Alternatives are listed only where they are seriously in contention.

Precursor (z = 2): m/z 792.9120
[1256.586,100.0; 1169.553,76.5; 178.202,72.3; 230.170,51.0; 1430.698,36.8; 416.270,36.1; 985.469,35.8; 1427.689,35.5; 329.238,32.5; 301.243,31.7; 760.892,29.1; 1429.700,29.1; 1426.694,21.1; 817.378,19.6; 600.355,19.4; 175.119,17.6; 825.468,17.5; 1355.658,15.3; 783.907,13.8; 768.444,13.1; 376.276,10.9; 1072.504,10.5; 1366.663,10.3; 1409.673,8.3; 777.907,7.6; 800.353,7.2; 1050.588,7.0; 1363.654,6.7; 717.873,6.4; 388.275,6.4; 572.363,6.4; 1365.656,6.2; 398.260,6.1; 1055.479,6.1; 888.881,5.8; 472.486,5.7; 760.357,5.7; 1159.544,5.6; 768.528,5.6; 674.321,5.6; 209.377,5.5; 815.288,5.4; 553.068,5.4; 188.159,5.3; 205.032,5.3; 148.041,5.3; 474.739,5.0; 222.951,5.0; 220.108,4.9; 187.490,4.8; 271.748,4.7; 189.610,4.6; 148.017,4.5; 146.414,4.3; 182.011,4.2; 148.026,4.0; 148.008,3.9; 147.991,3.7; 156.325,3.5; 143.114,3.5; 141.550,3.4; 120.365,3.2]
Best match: [+229.1629]-VSPSPAGPQGSSER
Reliability: 99%
Precursor error: -0.8 ppm
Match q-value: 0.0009
Protein's organism: Mus musculus
Neutral mass: 1583.809 Da
Stretches of unproven order: P5-A6, P8-E13
Explained peaks:
ion	m/z
y(1)	175.12
cleaved tag	230.17
a(1)	301.24
b(1)	329.24
a(2)	388.28
b(2)-H2O	398.26
b(2)	416.27
a(4)	572.36
b(4)	600.36
y(7)	760.36
b(6)	768.44
prec-H2O++	783.91
y(8)-NH3	800.35
y(8)	817.38
b(7)	825.47
y(10)	985.47
y(11)-NH3	1055.48
y(11)	1072.50
y(12)	1169.55
y(13)	1256.59

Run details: The analysed material came from Mus musculus. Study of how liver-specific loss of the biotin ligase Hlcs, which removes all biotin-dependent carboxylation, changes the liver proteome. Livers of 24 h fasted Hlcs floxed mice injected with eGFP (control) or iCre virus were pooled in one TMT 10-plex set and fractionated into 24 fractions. The sample: run type: fraction series; material: liver; genotype: Hlcs floxed; time: 24 h fasted; tmt mix: eGFP-injected control and iCre-injected Hlcs liver knockout; fraction: 23. The digesting enzyme was trypsin. Instrument and fragmentation method: Orbitrap Fusion Lumos, HCD.